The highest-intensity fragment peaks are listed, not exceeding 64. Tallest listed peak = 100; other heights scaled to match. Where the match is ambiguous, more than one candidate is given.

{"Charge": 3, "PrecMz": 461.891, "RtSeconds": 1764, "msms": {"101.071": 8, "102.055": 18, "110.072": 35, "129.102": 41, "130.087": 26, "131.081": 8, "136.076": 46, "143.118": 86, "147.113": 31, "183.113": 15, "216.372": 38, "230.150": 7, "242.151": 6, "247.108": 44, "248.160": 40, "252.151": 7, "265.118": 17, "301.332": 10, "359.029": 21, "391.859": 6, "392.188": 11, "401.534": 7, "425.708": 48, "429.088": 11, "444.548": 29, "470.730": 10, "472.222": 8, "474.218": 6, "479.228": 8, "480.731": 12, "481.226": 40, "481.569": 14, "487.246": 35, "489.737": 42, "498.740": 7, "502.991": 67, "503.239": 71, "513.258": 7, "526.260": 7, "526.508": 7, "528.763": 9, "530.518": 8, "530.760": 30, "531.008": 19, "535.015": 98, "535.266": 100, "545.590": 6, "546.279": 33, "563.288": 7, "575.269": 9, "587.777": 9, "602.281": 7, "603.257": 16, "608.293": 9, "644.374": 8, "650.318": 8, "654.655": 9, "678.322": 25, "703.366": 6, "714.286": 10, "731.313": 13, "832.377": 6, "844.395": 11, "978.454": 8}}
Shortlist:
  EYLQGRMEETK (99%)
Calculated mass: 1382.6500 Da
Cleavages seen: 5 of 10
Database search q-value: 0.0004
Source protein: Protein FAM210A (Fam210a, Q8BGY7)
Residues: 231-241
Order taken from the database: E1-Y2, G5-E9
Assigned peaks: 147.113 is y1+ +K | 248.160 is y2+ +T | 425.708 is y7++ | 489.737 is y8++ +Q | 546.279 is y9++ +L | 129.102 is y1-H2O+ | 130.087 is y1-NH3+ | 230.150 is y2-H2O+ | 480.731 is y8-H2O++ | 481.226 is y8-NH3++ | 102.055 is a1+ | 265.118 is a2+ | 101.071 is imm. Q | 136.076 is imm. Y

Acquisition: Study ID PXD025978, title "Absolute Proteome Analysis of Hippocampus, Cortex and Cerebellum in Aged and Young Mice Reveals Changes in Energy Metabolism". The sample was obtained from Mus musculus. The protease used was trypsin. MS instrument: Q Exactive HF | fragmentation: HCD.